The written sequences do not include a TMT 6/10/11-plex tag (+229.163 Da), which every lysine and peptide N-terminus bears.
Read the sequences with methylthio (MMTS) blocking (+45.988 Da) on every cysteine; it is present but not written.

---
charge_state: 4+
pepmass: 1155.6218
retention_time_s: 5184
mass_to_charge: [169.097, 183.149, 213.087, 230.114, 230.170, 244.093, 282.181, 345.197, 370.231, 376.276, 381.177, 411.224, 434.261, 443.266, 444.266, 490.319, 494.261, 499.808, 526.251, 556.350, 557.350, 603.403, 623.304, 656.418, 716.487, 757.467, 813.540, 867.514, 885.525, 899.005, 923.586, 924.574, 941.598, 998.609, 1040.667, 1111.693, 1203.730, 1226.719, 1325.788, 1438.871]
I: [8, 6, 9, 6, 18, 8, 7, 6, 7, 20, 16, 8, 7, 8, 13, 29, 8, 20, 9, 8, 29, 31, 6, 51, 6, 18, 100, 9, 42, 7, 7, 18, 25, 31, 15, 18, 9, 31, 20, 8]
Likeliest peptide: DVLVTQLLDVLNNEEAQLPDPAIEDQGQEYVQPILNK
Est. probability: 99%
Modified residues: only the fixed ones
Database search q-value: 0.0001
Protein: Transport and Golgi organization 2 homolog (Tango2, P54797)
Protein positions: 187-223
Protein's organism: Mus musculus
Peak assignments: 169.097 (int PA), 213.087 (int PD), 230.114 (int TQ), 230.170 (tag ion), 244.093 (int NE), 282.181 (int PAI), 345.197 (b1), 376.276 (y1), 381.177 (int PDPA), 411.224 (int PAIE), 444.266 (b2), 490.319 (y2), 494.261 (int PDPAI), 526.251 (int PAIED), 557.350 (b3), 603.403 (y3), 623.304 (int PDPAIE), 656.418 (b4), 716.487 (y4), 757.467 (b5), 813.540 (y5), 867.514 (b6-18), 885.525 (b6), 924.574 (y6-17), 941.598 (y6), 998.609 (b7), 1040.667 (y7), 1111.693 (b8), 1203.730 (y8), 1226.719 (b9), 1325.788 (b10), 1438.871 (b11)

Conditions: The biological material was derived from Mus musculus. Experimental condition: strain: C57BL/6J; material: quadriceps muscle; extract: TiO2 phosphopeptide enrichment (acetyl-lysine flow-through); sex: male; mixed groups: young, aged, aged + Corylin, pooled reference. Proteolysis was carried out with trypsin. Mass spectrometer: Orbitrap Fusion Lumos.